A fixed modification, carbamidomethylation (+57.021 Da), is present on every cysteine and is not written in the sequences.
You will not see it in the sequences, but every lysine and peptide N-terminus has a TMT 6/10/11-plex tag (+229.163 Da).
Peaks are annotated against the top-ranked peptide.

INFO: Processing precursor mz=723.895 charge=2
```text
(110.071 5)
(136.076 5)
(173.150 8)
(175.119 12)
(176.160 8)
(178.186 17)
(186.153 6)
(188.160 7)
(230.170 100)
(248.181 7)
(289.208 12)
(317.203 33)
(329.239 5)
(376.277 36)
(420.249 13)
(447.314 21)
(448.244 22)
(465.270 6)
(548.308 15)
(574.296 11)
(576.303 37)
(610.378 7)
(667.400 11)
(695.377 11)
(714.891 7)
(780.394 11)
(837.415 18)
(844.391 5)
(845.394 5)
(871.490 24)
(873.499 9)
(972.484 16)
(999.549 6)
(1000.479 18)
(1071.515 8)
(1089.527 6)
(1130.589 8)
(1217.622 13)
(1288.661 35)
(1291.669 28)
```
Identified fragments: imm. Y at 136.076, intact tag at 230.170, a1 at 289.208, b1 at 317.203, y1 at 376.277, a2 at 420.249, y2 at 447.314, b2 at 448.244, a3 at 548.308, b3 at 576.303, y3 at 610.378, y4 at 667.400, prec-18^2 at 714.891, b5 at 780.394, b6 at 837.415, y6 at 871.490, a7 at 972.484, y7 at 999.549, b7 at 1000.479, b8 at 1071.515, y8 at 1130.589
Shortlist: {"SMQFGGYAK": "99%"}
Modifications: only the fixed ones
Bonds covered: 7 of 8
From protein: Heme-binding protein 1 (HEBP1, Q9NRV9)
Peptide ends: one end was not made by the enzyme
Residues whose order the peaks leave open: F4-G5

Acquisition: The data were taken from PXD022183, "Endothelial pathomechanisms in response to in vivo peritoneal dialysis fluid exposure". The origin of the sample is Homo sapiens. Digestion enzyme: trypsin. Fragment spectra were generated by HCD and measured on Q Exactive.